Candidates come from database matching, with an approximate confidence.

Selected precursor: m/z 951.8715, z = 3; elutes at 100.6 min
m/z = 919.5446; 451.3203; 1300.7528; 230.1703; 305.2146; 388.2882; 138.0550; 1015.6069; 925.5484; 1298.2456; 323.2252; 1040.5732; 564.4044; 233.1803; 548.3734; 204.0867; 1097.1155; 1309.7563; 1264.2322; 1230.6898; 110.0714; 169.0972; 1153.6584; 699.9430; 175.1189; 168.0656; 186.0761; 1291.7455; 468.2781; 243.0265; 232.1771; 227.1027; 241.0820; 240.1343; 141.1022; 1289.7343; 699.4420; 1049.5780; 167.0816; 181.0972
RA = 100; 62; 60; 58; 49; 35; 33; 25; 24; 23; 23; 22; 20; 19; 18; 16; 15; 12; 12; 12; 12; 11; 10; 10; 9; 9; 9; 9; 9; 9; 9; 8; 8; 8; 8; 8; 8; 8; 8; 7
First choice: (tmtpro)-YK(tmtpro)DIIRQPS(ph)EEEIIK(tmtpro)
Match probability: 0.90
Modified residues: a TMTpro tag on the N-terminus, a TMTpro tag on K2, phosphorylation on S9 and a TMTpro tag on K15
Chemical formula: C107[13C]21H213N24[15N]6O39P
Error: +2.0 ppm
Share of listed intensity explained: 24%
Bonds covered: 5 of 14
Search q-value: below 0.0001
From protein: Astrocytic phosphoprotein PEA-15 (PEA15, Q15121)
Neutral mass: 2852.593 Da
Peak assignments:
y1	451.3203
tag ion	305.2146
b3	1015.6069
y2	564.4044
y8-H3PO4	1230.6898
b6 2+ 13C	699.9430
b1	468.2781
b6 2+	699.4420

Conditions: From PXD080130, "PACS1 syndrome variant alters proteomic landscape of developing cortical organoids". Sample organism: Homo sapiens. Recorded for this sample: material: cortical organoids. The digest was prepared with trypsin. Setup: Orbitrap Fusion Lumos, HCD.